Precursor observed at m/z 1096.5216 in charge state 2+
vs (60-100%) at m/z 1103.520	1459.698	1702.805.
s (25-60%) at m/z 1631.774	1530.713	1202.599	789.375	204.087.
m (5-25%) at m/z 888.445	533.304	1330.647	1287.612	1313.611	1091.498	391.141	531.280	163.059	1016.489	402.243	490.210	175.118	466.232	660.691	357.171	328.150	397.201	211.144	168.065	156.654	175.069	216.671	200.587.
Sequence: SSTDVATAEQVSQVEEELNR [99%]
Mods: none
Chemical formula: C88H146N26O39
Backbone bonds with an ion: 15 of 19
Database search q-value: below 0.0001
Protein: peptidylprolyl isomerase (MEDL_49013, A0A8S3TYQ9)
Location: 757-776
Protein's organism: Mytilus edulis
Neutral mass: 2191.029 Da
Order taken from the database: T3-D4, L18-N19
What each peak is:
- b2, 175.069
- y1, 175.118
- int. EQV, 357.171
- b4, 391.141
- y3, 402.243
- b5, 490.210
- y4, 531.280
- y6, 789.375
- y7, 888.445
- y8, 1016.489
- y9, 1103.520
- y10, 1202.599
- y11-NH3, 1313.611
- y11, 1330.647
- y12, 1459.698
- y13, 1530.713
- y14, 1631.774
- y15, 1702.805

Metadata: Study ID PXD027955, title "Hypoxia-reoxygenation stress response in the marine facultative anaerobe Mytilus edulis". Origin (species): Mytilus edulis. Conditions of this sample: material: digestive gland mitochondria; extract: phosphoprotein enrichment; treatment: normoxic control. Proteolytic enzyme: trypsin. Spectrometer: Q Exactive.